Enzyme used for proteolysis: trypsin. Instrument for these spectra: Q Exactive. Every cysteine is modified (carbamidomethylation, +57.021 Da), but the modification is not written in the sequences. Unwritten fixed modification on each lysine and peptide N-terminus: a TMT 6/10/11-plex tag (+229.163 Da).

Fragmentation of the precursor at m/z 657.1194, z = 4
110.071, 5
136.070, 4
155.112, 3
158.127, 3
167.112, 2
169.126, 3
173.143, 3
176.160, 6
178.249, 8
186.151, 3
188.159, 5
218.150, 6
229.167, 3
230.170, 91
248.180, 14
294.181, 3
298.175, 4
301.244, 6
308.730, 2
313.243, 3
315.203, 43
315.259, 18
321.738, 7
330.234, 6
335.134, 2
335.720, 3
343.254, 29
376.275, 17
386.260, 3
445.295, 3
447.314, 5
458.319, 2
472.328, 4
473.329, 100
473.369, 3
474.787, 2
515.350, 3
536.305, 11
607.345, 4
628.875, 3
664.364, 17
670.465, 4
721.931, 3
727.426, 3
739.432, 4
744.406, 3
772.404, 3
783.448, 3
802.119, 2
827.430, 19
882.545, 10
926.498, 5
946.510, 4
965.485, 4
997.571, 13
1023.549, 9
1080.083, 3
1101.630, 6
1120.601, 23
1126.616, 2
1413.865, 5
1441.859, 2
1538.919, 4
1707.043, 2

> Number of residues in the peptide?
It contains 15 residues.

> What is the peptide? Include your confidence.
M(+15.99)KPDDSKPPVYGACK
Chance of being right: 98%

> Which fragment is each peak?
376.275 [y1 +K], 536.305 [y2 +C], 607.345 [y3 +A], 664.364 [y4 +G], 827.430 [y5 +Y], 926.498 [y6 +V], 1023.549 [y7 +P], 1120.601 [y8 +P], 739.432 [y9^2 +K], 946.510 [y13^2], 670.465 [b2-CH4SO], 882.545 [b4-CH4SO], 997.571 [b5-CH4SO], 1441.859 [b7-CH4SO], 1538.919 [b8-CH4SO], 230.170 [cleaved tag]